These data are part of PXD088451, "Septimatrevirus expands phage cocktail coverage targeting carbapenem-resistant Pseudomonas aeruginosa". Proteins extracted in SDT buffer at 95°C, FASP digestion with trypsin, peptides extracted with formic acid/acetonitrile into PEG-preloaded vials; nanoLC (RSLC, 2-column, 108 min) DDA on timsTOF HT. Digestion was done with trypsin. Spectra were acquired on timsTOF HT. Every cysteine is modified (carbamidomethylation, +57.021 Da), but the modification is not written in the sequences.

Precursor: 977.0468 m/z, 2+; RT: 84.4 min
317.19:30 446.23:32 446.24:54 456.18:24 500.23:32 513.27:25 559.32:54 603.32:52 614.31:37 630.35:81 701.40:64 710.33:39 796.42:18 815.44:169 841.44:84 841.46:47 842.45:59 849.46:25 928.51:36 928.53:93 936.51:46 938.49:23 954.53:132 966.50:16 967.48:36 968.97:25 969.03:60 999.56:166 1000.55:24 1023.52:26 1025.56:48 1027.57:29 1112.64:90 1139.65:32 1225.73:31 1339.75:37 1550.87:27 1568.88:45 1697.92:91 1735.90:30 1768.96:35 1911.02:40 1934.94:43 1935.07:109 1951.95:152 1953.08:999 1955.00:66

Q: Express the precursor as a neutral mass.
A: From (m/z − 1.00728) × 2 we get 1952.079 Da.

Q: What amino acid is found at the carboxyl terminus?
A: Arginine [R].

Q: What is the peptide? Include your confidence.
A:
- AIAEQTNLLALNAAIEAAR	0.99

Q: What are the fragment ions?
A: 317.19 y3, 446.24 y4, 513.27 b5, 559.32 y5, 614.31 b6, 630.35 y6, 701.40 y7, 815.44 y8, 841.44 b8, 849.46 y16²⁺, 928.53 y9, 936.51 b9-H2O, 954.53 b9, 999.56 y10, 1025.56 b10, 1112.64 y11, 1225.73 y12, 1550.87 y15-H2O, 1568.88 y15, 1697.92 y16, 1768.96 y17, 1953.08 precursor

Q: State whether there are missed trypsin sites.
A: No missed cleavages.

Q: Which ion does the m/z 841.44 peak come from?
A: m/z 841.44 = b8; the first 8 residues (AIAEQTNL), charge 1+.

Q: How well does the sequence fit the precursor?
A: The theoretical value, m/z 977.0418, yields a relative error of +5.1 ppm.

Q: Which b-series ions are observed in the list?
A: b5, b6, b8, b9 and b10.